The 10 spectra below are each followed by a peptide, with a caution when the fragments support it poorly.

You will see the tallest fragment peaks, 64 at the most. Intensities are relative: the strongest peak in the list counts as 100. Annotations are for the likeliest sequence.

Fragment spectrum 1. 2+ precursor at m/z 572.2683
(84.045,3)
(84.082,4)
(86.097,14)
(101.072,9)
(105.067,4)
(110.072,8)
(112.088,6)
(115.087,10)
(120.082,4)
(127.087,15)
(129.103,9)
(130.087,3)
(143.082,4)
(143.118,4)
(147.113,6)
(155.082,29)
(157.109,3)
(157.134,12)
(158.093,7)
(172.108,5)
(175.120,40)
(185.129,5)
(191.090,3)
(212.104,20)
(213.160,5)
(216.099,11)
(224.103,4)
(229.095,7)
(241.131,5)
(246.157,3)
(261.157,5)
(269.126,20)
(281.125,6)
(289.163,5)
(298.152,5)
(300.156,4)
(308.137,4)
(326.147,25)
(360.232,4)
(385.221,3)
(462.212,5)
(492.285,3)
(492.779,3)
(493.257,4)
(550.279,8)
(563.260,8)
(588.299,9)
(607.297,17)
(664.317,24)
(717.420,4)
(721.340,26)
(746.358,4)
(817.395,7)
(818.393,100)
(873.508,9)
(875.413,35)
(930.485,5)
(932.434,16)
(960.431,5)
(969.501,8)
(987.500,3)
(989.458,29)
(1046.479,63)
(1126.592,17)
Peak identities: -
Sequences that fit: none found

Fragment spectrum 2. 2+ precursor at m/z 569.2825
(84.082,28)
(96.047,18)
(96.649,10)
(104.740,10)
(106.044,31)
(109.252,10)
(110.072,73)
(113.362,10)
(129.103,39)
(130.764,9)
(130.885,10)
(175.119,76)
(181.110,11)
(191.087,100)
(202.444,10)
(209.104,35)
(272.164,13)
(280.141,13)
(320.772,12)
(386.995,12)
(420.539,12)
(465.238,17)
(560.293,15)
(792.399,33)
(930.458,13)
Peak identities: 175.119 y1 | 792.399 y7 | 465.238 y8^2 | 209.104 b2 | 181.110 a2 | 110.072 immonium H
Sequences that fit:
* AHHC(+57.02)TASVVR 0.60

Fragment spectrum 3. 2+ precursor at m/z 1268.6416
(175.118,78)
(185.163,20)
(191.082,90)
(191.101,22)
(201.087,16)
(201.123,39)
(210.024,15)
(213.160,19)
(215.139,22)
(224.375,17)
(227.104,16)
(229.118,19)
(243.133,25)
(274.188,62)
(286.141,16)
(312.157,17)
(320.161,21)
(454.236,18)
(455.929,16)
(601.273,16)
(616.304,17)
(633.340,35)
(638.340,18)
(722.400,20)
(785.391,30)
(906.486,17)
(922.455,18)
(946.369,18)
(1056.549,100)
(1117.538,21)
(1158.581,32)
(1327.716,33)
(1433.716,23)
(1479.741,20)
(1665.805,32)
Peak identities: -
Sequences that fit: not identified

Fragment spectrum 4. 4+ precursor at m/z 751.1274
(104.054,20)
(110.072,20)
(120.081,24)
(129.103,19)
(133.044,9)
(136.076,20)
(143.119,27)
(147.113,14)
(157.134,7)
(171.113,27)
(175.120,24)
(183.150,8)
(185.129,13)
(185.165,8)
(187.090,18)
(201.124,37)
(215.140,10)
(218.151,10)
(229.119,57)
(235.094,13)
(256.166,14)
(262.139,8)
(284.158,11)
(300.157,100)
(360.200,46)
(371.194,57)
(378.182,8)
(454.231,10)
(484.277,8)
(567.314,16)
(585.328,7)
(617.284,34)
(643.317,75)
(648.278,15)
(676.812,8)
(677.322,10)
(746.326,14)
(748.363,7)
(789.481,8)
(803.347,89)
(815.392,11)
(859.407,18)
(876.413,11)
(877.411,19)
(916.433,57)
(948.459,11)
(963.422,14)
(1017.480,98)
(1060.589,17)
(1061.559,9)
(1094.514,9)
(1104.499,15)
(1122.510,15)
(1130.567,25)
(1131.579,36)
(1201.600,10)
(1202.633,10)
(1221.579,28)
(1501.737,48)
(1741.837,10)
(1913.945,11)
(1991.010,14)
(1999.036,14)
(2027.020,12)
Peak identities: 147.113 y1 | 1017.480 y9 | 1130.567 y10 | 1201.600 y11 | 1999.036 y18 | 371.194 b7^2 | 129.103 y1-18 | 110.072 immonium H | 120.081 immonium F
Sequences that fit:
* IRSESPAFDLHHPEIAALEALENEGQK 0.60

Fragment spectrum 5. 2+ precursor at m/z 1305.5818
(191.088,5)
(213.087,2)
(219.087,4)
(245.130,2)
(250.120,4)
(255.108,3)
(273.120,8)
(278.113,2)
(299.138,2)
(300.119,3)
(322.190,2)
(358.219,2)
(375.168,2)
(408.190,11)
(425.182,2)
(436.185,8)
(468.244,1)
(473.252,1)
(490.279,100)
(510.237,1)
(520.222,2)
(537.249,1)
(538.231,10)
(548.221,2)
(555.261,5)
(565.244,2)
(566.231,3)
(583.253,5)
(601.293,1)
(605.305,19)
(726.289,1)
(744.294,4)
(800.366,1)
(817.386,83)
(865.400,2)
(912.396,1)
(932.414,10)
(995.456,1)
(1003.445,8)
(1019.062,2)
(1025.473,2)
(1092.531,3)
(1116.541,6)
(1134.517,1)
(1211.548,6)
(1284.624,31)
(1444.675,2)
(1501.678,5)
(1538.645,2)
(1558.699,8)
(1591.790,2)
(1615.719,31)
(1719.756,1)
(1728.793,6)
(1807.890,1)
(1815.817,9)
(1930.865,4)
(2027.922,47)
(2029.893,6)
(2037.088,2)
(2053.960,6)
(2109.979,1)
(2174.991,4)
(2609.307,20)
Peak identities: -
Sequences that fit: no confident match

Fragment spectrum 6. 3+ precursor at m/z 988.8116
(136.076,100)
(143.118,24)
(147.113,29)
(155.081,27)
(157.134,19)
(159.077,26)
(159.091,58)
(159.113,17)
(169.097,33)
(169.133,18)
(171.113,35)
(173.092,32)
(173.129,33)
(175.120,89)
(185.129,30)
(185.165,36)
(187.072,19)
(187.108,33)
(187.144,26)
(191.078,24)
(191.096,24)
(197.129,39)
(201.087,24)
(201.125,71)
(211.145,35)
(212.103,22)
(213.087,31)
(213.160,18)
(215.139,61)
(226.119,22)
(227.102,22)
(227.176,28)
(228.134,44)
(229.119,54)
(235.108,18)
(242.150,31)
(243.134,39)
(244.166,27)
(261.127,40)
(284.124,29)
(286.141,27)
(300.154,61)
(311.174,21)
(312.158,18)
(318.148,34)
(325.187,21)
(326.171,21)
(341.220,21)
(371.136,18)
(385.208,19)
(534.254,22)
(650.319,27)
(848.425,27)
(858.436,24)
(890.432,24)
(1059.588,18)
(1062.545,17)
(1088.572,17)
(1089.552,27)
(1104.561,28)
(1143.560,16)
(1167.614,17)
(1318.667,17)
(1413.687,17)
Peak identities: -
Sequences that fit: no peptide assigned

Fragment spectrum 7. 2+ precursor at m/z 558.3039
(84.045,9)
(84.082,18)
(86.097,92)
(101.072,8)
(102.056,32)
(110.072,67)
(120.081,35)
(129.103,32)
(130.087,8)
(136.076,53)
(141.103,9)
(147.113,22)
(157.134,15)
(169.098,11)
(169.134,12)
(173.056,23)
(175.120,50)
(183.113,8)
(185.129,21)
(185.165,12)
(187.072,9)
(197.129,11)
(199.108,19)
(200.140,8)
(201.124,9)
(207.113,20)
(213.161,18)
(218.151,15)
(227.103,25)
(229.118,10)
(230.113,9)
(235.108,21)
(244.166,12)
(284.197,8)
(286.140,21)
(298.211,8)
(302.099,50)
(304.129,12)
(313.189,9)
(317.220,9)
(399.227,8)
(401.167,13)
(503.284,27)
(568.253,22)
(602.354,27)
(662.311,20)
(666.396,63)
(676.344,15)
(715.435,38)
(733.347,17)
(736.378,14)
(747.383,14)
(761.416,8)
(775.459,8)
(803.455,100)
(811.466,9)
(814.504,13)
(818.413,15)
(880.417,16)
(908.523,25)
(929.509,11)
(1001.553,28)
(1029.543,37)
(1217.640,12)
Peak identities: -
Sequences that fit: no peptide assigned

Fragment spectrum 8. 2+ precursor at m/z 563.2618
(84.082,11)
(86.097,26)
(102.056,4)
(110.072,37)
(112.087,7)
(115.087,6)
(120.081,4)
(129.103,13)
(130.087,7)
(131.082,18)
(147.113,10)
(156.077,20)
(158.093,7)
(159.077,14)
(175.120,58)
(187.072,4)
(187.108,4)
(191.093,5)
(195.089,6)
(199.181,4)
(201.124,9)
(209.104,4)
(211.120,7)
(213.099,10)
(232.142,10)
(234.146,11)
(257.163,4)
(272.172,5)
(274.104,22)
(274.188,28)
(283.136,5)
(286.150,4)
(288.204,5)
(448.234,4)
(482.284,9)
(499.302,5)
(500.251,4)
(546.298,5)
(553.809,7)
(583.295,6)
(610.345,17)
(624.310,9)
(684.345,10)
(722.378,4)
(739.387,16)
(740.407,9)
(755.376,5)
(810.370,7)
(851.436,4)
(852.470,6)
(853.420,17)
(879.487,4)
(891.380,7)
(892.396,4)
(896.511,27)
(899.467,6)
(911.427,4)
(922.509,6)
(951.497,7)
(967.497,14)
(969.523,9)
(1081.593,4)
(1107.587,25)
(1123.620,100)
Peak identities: 175.120 y1 | 624.310 y6 | 810.370 y8 | 911.427 y9 | 158.093 y1-17 | 187.108 a2 | 102.056 immonium E | 112.087 immonium R-17
Sequences that fit:
* VDTGEGGTYAR 0.70

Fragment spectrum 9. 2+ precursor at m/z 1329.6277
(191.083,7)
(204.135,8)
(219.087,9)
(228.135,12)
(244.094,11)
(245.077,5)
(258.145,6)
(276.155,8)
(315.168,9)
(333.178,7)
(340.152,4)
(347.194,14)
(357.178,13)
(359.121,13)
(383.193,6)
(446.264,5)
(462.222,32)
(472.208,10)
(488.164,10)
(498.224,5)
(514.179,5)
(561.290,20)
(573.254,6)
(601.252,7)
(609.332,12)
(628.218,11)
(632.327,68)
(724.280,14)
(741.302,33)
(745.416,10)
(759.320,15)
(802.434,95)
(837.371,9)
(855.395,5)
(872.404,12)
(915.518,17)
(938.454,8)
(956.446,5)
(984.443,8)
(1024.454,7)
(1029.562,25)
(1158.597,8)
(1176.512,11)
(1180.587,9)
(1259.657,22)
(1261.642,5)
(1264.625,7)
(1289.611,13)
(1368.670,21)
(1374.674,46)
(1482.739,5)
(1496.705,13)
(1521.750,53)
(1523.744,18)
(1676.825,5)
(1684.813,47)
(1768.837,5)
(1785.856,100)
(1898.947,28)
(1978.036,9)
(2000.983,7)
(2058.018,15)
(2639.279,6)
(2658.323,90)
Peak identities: -
Sequences that fit: unknown

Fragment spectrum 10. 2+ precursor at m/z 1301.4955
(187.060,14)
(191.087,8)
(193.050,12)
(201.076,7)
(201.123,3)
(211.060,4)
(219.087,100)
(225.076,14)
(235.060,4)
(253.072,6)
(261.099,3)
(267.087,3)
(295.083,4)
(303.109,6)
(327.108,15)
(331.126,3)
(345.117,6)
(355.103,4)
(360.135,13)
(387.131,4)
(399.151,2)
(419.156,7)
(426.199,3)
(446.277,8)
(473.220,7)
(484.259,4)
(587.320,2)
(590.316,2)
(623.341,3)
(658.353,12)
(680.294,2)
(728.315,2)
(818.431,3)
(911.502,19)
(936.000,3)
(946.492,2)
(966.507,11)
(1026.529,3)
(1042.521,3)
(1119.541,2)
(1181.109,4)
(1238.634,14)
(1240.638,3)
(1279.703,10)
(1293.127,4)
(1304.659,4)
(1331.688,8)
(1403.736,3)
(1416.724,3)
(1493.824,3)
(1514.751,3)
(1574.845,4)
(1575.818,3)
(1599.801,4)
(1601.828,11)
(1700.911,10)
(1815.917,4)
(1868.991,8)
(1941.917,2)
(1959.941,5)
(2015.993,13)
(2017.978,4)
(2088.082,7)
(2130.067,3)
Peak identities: -
Sequences that fit: unknown

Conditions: Species of origin: Streptomyces rimosus subsp. rimosus. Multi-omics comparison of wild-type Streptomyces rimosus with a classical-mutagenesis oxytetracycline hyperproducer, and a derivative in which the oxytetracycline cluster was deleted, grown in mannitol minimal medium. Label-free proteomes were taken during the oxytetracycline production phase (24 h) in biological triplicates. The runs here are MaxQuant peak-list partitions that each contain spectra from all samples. Proteolytic enzyme: trypsin. Mass spectrometer used: Q Exactive HF. Peaks come from MaxQuant's processed lists, in which most multiply charged fragments are given as 1+.